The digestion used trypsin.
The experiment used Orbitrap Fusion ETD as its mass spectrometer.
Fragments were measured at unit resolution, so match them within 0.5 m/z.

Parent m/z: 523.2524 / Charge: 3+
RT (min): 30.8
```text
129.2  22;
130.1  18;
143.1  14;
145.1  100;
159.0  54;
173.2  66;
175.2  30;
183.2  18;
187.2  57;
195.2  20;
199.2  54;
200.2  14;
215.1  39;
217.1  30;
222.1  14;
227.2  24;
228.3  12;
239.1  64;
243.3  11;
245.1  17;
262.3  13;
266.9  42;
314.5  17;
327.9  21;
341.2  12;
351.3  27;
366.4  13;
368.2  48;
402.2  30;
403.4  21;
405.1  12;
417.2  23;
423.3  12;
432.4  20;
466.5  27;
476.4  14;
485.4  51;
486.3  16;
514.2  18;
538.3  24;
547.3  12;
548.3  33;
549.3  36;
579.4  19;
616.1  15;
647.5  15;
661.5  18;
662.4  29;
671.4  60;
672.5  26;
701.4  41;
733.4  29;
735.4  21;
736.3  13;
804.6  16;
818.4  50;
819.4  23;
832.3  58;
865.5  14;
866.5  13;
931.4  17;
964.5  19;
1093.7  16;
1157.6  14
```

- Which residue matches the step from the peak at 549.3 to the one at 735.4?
  The interval measures 186.1 and matches tryptophan (W), residue mass 186.1.

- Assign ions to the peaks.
  175.2 y1
402.2 y3
549.3 y4
735.4 y5
368.2 y5^2
1157.6 y9
579.4 y9^2
432.4 y10^3
173.2 b2
417.2 b8^2
145.1 a2
159.0 imm(W)
736.3 y5 M+1

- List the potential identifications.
  * TATHEVGHWM[+15.9949]NLR, probability 99%

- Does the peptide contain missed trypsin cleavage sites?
  The peptide contains none.

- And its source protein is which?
  Pregnancy-associated plasma protein-A (FLACOL_02311, A0A2N9PD53, Flavobacterium columnare), residues 252 to 264; the same sequence is also encoded elsewhere (other genes: 8).

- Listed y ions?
  y1, y3, y4, y5, y9 and y10.